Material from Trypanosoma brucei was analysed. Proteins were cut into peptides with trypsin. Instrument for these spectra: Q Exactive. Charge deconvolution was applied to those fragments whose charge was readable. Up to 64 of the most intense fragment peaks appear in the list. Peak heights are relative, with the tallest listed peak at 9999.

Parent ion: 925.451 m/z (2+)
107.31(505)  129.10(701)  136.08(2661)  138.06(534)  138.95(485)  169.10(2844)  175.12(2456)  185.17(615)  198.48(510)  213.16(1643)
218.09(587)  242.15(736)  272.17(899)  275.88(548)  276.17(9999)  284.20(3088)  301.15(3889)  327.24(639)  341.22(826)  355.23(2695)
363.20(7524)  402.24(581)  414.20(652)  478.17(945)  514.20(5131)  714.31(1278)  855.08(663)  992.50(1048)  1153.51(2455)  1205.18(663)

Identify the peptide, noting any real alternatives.
VIAAVENPQDVTVC(triox)STR, 90%

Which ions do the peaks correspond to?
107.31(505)[none]  129.10(701)[none]  136.08(2661)[none]  138.06(534)[none]  138.95(485)[none]  169.10(2844)[none]  175.12(2456)[y1]  185.17(615)[a2]  198.48(510)[none]  213.16(1643)[b2]
218.09(587)[none]  242.15(736)[int. AAV]  272.17(899)[none]  275.88(548)[none]  276.17(9999)[y2]  284.20(3088)[b3]  301.15(3889)[none]  327.24(639)[a4]  341.22(826)[none]  355.23(2695)[b4]
363.20(7524)[y3]  402.24(581)[none]  414.20(652)[none]  478.17(945)[none]  514.20(5131)[y4]  714.31(1278)[y6]  855.08(663)[none]  992.50(1048)[none]  1153.51(2455)[y10]  1205.18(663)[none]

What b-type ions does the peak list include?
b2, b3 and b4.

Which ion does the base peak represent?
Peak m/z 276.17 -> y2: the last 2 residues (TR), charge 1+.

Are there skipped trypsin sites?
Missed sites: 0.